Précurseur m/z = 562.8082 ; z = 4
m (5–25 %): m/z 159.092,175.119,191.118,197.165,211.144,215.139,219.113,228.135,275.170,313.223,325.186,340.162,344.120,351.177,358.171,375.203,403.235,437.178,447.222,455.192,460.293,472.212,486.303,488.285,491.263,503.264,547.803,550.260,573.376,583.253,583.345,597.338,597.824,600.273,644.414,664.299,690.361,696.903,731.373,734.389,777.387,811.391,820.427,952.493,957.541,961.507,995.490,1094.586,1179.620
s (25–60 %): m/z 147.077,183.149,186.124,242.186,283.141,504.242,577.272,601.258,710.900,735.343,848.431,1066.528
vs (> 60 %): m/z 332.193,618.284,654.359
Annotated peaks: 147.077 y1 +Q; 275.170 y2 +K; 332.193 y3 +G; 447.222 y4 +N(+0.98); 504.242 y5 +G; 618.284 y6 +N; 731.373 y7 +I; 242.186 b2 +LK; 313.223 b3 +A; 460.293 b4 +F; 573.376 b5 +L; 644.414 b6 +A; 957.541 b9 +SPE; 547.803 b10++ +H; 597.338 b11++ +V; 654.359 b12++ +N; 710.900 b13++ +L; 601.258 y6-NH3; 811.391 y8-NH3; 183.149 internal LP-CO; 186.124 internal GK; 191.118 internal AF-CO; 211.144 internal LP; 219.113 internal AF; 228.135 internal NL; 325.186 internal NLP; 344.120 internal NGN(+0.98)G; 351.177 internal HVN; 358.171 internal GN(+0.98)GK; 403.235 internal AFLA; 577.272 internal PEHVN; 690.361 internal PEHVNL
Matches:
- LKAFLASPEHVNLPINGN(+0.98)GKQ, very strong, 98%
Elemental formula: C101H162N28O30 | Mass error: +1.1 ppm | Explained intensity: 64% | Bonds covered: 17 of 20 | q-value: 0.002

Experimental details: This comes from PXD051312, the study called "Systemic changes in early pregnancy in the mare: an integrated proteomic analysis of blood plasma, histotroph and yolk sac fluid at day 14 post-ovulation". The sample material stems from Equus caballus. Plasma lysed in Na2CO3 with inhibitors, sonicated, urea/thiourea denatured, reduced (DTT), alkylated (iodoacetamide), Lys-C/trypsin digested, lipids precipitated with formic acid, desalted; processed in batches of 12; LC-MS/MS on Orbitrap (Exactive Plus / Exploris 480). The protease used was trypsin. How were the ions fragmented? By HCD.